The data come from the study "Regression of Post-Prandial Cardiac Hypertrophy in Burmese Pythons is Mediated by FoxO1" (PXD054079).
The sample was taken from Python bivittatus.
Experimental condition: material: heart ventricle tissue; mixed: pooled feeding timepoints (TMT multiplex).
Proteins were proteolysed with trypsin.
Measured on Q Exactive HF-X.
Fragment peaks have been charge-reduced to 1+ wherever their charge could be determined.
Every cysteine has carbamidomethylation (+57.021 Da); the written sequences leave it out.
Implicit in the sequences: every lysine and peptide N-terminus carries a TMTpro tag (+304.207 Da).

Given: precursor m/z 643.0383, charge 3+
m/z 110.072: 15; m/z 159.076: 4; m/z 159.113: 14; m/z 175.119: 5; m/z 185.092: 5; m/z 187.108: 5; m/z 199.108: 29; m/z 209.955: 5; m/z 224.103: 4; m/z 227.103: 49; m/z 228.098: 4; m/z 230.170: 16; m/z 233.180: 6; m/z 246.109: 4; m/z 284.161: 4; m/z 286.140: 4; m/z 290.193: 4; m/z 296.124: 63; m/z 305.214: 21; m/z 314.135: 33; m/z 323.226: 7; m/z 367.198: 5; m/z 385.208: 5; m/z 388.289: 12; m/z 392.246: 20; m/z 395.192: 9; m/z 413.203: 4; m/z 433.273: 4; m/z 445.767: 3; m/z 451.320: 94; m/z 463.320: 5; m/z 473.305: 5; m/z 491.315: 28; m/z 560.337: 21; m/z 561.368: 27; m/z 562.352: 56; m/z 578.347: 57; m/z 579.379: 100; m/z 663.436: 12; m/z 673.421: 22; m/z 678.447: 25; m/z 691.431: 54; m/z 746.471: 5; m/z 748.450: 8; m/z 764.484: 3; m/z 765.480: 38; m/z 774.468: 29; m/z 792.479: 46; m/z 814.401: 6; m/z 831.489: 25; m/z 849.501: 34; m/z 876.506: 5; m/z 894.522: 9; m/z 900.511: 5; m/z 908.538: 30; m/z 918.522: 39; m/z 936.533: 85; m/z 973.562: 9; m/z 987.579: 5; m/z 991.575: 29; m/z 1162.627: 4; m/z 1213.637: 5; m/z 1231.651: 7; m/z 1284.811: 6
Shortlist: {"SVSLTGSPESVQK": "99%"}
Mods: only the fixed ones; Precursor error: +0.6 ppm; Intensity explained: 89%; Protein match: Far upstream element-binding protein 2 (KHSRP, A0A9F2N708); Position in protein: 178-190; Organism: Python bivittatus; Measured neutral mass: 1926.093 Da; Residues whose order the peaks leave open: none
Annotated peaks: internal-TG = 159.076, internal-VS-CO = 159.113, internal-SP = 185.092, internal-VS = 187.108, internal-PE-CO = 199.108, internal-PE = 227.103, internal-TGS-H2O = 228.098, internal-TGS = 246.109, y2++ = 290.193, internal-SPE-H2O = 296.124, whole tag = 305.214, internal-SPE = 314.135, b1 = 392.246, internal-PESV = 413.203, y1 = 451.320, a2 = 463.320, b2-H2O = 473.305, b2 = 491.315, b3-H2O = 560.337, y2-H2O = 561.368, y2-NH3 = 562.352, b3 = 578.347, y2 = 579.379, a4 = 663.436, b4-H2O = 673.421, y3 = 678.447, b4 = 691.431, y4-NH3 = 748.450, a5 = 764.484, y4 = 765.480, b5-H2O = 774.468, b5 = 792.479, b6-H2O = 831.489, b6 = 849.501, y5-H2O = 876.506, y5 = 894.522, a7 = 908.538, b7-H2O = 918.522, b7 = 936.533, y6-H2O = 973.562, y6 = 991.575, b9 = 1162.627, b10-H2O = 1231.651